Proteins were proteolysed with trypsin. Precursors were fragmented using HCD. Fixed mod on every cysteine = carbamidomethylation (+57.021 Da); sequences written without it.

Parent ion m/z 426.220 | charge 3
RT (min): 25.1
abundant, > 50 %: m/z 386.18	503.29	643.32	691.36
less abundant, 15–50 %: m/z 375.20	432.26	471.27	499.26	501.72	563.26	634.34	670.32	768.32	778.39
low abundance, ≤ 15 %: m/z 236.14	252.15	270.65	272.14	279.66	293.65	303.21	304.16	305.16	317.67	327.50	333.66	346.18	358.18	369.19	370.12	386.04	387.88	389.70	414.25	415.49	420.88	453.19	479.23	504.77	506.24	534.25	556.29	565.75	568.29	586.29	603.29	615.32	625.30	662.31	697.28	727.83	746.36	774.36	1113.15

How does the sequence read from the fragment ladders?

The precursor ion at m/z 426.220 carries charge 3+, so its neutral mass is 1275.638 Da.

Here is the y series, read from the C-terminus and starting from water plus a proton (19.018):
y2 303.21: +284.19 = a gap, perhaps K + R
y3 432.26: +129.05 = E
y4 503.29: +71.03 = A
y5 634.34: +131.05 = M
y6 691.36: +57.02 = G
y7 778.39: +87.03 = S
Spacing between the final y ion and MH+: 498.26 = a gap that this step does not resolve

Reading the b ions from the N-terminus, with a proton (1.007) as the start:
b2 272.14: +271.13 = a gap, perhaps D + R
b3 386.18: +114.04 = N
b4 499.26: +113.08 = L/I
b5 586.29: +87.03 = S
b6 643.32: +57.03 = G
b7 774.36: +131.04 = M

Reading, N- to C-terminus: [gap 271.13]NLSGMAE[gap 284.19] (unresolved stretches are given as masses). Mass does not tell L from I, so L stands for either.

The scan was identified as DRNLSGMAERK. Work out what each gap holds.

DR weighs 271.128, for the gap of 271.13.
RK weighs 284.196, for the gap of 284.19.
The whole peptide comes to 1275.635 Da, against 1275.638 measured.

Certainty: confident, 99%
Annotation: y4++ 252.15 | b2 272.14 | b5++ 293.65 | y2 303.21 | y5++ 317.67 | y6++ 346.18 | a3 358.18 | b3 386.18 | y10+++ 387.88 | y7++ 389.70 | y3-H2O 414.25 | y3 432.26 | a4 471.27 | b4 499.26 | y4 503.29 | b5-H2O 568.29 | b5 586.29 | a6 615.32 | b6-H2O 625.30 | y5 634.34 | b6 643.32 | y6 691.36 | a7 746.36 | b7 774.36 | y7 778.39